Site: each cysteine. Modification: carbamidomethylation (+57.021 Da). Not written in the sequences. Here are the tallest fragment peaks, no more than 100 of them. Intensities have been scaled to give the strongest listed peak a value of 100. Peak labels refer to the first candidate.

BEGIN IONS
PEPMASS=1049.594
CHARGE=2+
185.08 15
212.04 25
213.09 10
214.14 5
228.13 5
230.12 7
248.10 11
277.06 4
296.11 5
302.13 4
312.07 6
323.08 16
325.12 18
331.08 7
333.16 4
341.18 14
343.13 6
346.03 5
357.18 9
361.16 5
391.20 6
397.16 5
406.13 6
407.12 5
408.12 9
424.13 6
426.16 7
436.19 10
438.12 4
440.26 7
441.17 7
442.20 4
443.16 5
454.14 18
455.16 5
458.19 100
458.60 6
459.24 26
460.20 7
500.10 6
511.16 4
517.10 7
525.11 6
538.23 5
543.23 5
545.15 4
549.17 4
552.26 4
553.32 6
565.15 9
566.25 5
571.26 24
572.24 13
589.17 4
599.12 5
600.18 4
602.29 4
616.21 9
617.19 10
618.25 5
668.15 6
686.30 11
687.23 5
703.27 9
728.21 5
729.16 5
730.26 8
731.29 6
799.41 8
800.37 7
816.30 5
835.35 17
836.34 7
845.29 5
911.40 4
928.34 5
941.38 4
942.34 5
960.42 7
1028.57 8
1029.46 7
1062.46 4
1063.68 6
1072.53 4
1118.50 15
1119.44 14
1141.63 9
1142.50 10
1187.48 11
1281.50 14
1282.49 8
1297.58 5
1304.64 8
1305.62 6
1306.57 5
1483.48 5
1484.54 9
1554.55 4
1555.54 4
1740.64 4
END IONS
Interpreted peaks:
mz,ion
248.10,y2 +TK
361.16,y3 +L
458.19,y4 +P
686.30,y6 +DI
799.41,y7 +I
1028.57,y9 +TQ
1141.63,y10 +L
1304.64,y11 +Y
213.09,b2 +LV
341.18,b3 +Q
438.12,b4 +P
552.26,b5 +N
230.12,y2-18
343.13,y3-18
440.26,y4-18
441.17,y4-17
553.32,y5-18
323.08,b3-18
1281.50,b11-18
185.08,a2
571.26,y5 or y10^2+
687.23,y6 13C
1282.49,b11-18 13C
1305.62,y11 13C
Interpretation: LVQPNLEYLTQIDIPLTK (firm)
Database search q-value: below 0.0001; Protein match: Nitroreductase domain-containing protein (Tery_2359, Q112J5); Residues: 262-279; Protein's organism: Trichodesmium erythraeum; Neutral mass: 2097.173 Da; Stretches of unproven order: L1-V2, L6-E7, T10-Q11, D13-I14, T17-K18

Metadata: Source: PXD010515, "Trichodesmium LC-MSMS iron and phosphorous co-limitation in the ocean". Sample: Trichodesmium erythraeum IMS101. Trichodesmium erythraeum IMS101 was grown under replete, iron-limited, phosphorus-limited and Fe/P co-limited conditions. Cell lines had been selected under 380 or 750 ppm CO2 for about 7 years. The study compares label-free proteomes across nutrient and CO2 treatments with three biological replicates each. Sample conditions: strain: IMS101. The protein sample was treated with trypsin for digestion. Data acquired on Orbitrap Fusion. Expect fragment mass errors of up to 0.5 m/z.